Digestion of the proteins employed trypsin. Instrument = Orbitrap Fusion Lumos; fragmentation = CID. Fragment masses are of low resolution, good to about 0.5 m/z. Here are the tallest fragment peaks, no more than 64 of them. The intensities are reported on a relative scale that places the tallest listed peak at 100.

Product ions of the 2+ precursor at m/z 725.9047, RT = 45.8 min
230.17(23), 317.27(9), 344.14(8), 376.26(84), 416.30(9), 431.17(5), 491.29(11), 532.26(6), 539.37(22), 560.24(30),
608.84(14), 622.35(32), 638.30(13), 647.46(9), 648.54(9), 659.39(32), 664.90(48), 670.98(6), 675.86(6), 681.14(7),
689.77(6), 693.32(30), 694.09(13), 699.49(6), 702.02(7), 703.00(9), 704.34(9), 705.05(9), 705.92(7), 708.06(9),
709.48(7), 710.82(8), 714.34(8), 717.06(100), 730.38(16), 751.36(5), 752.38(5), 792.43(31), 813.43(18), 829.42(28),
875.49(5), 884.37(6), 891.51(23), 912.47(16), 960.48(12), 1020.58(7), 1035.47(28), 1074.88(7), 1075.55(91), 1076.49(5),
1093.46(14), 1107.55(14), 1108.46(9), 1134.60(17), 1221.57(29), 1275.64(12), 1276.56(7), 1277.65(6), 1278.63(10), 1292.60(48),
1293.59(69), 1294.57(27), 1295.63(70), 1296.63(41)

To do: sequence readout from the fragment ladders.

A neutral mass of 1449.795 Da follows from the precursor at m/z 725.9047 with charge 2+.

y-ion series, C-terminus onward, starting at 19.018 (water plus a proton):
y1 376.26: +357.24 = K(+229.16)
y2 491.29: +115.03 = D
y3 622.35: +131.06 = M
y5 792.43: +170.08 = a gap, perhaps A + V, or G + L/I
y6 891.51: +99.08 = V
y7 1020.58: +129.07 = E
y8 1107.55: +86.97 = S
MH+ minus the last y ion: 343.25 = N with the terminal +229.16

Reading the b ions from the N-terminus, with a proton (1.007) as the start:
b1 344.14: +343.13 = N with the terminal +229.16
b2 431.17: +87.03 = S
b3 560.24: +129.07 = E
b4 659.39: +99.15 = V
b5 730.38: +70.99 = A
b6 829.42: +99.04 = V
b7 960.48: +131.06 = M
b8 1075.55: +115.07 = D
Subtracting water and the last b ion from MH+: 357.24 = K(+229.16)

Result: (+229.16)-NSEVAVMDK(+229.16), 1449.790 Da (calculated).

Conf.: 0.99
Peak annotations:
y(1) 376.26
y(2) 491.29
y(3) 622.35
y(5) 792.43
y(6) 891.51
y(7) 1020.58
y(8) 1107.55
b(1) 344.14
b(2) 431.17
b(3) 560.24
b(4) 659.39
b(5) 730.38
b(6) 829.42
b(7) 960.48
b(8) 1075.55
y(4)-NH3 704.34
a(3) 532.26
p-H2O²⁺ 717.06
b(8) iso1 1076.49
y(8) iso1 1108.46